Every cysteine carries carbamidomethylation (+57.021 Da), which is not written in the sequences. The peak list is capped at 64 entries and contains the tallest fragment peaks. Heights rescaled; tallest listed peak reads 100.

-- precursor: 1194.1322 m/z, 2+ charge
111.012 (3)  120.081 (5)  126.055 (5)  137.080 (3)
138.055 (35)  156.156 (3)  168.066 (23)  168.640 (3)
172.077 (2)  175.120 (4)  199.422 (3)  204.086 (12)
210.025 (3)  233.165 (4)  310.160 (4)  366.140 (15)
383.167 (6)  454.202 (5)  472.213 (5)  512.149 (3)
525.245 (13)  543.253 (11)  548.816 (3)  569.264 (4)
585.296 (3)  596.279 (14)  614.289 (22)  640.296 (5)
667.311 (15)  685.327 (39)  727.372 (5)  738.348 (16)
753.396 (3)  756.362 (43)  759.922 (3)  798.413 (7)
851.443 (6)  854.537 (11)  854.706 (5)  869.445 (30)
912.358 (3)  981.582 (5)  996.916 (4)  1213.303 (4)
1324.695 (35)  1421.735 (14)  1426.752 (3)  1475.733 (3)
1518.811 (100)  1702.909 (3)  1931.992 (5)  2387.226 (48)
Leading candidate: SGGGAAAAAAALPPPPPISEEKDKGK
Assignment confidence: probable
PTMs: none
Elemental formula: C104H171N29O35
Observed mass: 2386.250 Da
Stretches of unproven order: S1-A7, P15-K26
Peaks accounted for:
m/z 383.167: b6-H2O
m/z 454.202: b7-H2O
m/z 472.213: b7
m/z 525.245: b8-H2O
m/z 543.253: b8
m/z 596.279: b9-H2O
m/z 614.289: b9
m/z 667.311: b10-H2O
m/z 685.327: b10
m/z 738.348: b11-H2O
m/z 756.362: b11
m/z 759.922: y14++
m/z 851.443: b12-H2O
m/z 869.445: b12
m/z 1324.695: y12
m/z 1421.735: y13
m/z 1518.811: y14
m/z 1702.909: y16

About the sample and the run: The biological material was derived from Trypanosoma brucei. Sample details: material: cells; time: bloodstream form. Digested with trypsin. MS instrument: Q Exactive. These are deconvoluted peaks, so an ion of higher charge, the precursor included, can appear at its 1+ m/z.